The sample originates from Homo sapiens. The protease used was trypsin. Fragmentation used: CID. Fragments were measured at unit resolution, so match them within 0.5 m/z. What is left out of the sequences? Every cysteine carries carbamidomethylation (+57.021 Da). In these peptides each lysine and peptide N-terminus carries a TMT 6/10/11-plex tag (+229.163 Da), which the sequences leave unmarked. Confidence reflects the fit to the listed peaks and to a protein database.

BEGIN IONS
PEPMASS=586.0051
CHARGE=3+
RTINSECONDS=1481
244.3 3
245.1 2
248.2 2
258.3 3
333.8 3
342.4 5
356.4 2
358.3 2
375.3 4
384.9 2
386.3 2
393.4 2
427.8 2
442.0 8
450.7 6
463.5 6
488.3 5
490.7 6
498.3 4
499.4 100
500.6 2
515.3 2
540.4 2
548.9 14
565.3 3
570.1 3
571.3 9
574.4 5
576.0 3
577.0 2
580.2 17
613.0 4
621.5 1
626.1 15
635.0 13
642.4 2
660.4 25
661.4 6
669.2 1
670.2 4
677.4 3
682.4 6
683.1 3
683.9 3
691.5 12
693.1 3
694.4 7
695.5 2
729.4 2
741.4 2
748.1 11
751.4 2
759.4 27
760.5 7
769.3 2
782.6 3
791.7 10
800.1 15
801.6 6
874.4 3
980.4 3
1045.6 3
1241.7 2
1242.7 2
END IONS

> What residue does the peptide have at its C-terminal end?
Arginine, symbol R.

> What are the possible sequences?
REPVGNDVATILSR
Conf.: fairly high
Next best: none

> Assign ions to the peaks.
258.3: b(2)++
375.3: y(3)
384.9: b(5)++
442.0: b(6)++
488.3: y(4)
498.3: b(2)-NH3
499.4: b(7)++
548.9: b(8)++
571.3: y(5)-H2O
580.2: precursor-H2O+++
626.1: b(10)-H2O++
635.0: b(10)++
660.4: y(6)
661.4: y(6) M+1
682.4: b(11)-H2O++
691.5: b(11)++
694.4: b(4)-NH3
695.5: b(4)-NH3 M+1
748.1: b(12)++
751.4: b(5)-NH3
759.4: y(7)
760.5: y(7) M+1
791.7: b(13)++
874.4: y(8)
1045.6: y(10)
1241.7: y(12)